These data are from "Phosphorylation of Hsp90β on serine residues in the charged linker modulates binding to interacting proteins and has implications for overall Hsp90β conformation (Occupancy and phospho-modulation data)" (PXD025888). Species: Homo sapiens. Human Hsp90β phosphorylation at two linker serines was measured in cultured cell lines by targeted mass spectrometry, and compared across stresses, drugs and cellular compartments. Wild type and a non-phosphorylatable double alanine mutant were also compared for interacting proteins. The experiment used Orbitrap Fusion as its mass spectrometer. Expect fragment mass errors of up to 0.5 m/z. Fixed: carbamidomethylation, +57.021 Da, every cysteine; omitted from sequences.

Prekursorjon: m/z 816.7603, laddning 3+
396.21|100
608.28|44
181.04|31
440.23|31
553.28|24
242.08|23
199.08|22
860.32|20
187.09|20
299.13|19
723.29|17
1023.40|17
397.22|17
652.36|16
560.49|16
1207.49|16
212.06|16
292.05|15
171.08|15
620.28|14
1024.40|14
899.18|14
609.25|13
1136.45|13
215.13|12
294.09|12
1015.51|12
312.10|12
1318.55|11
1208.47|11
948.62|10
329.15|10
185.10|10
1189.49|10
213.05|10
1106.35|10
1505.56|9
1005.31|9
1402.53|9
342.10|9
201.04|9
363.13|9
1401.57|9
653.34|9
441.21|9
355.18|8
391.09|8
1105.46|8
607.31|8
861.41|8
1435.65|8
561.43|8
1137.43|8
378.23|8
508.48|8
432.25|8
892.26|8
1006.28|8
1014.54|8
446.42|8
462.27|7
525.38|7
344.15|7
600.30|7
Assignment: PTLQLVYQAVQALYHDPDPSGK[+8.0142], probability 0.99
Modifications: a heavy SILAC label on K22 | Formula: C105[13C]6H170N26[15N]2O34 | Precursor error: +0.6 ppm | Protein match: Transportin-3 (TNPO3, Q9Y5L0) | Species: Homo sapiens | Precursor neutral mass: 2447.259 Da
Ions assigned:
ion	m/z
a2	171.08
b2-H2O	181.04
b2	199.08
y2	212.06
b3-H2O	294.09
y3	299.13
b3	312.10
y4-H2O	378.23
y4	396.21
y4 isotope	397.22
b4	440.23
b4 isotope	441.21
a5	525.38
b5	553.28
y6	608.28
y6 isotope	609.25
b6	652.36
b6 isotope	653.34
y7	723.29
y8	860.32
y8 isotope	861.41
y16^2	899.18
y17^2	948.62
y18^2 or y9-H2O	1005.31
b9	1014.54
y9	1023.40
y9 isotope	1024.40
y10	1136.45
y10 isotope	1137.43
y11-H2O	1189.49
y11	1207.49
y11 isotope	1208.47
y12-NH3	1318.55
y14	1505.56